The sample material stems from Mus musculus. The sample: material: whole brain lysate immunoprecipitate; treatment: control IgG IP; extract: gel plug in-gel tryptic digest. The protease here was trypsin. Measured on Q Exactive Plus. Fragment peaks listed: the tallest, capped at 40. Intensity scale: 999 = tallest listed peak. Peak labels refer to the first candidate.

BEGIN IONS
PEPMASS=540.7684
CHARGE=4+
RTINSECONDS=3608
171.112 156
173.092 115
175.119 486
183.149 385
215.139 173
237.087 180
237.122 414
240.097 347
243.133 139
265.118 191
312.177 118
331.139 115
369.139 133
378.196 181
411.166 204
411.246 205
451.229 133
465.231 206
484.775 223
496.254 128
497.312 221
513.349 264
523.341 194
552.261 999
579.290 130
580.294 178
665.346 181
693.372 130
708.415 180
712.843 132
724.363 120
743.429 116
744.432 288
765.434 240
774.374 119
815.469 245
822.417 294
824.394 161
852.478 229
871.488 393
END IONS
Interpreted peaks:
552.261	y6
465.231	y5
665.346	y7
378.196	y4
712.843	b13^2
Shortlist:
* KPLSTPGFHNSEEAISSSGSK	probable
Monoisotopic mass: 2159.0495 Da
Precursor mass error: -2.3 ppm
Share of listed intensity explained: 19%
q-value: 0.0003
Taxon: Mus musculus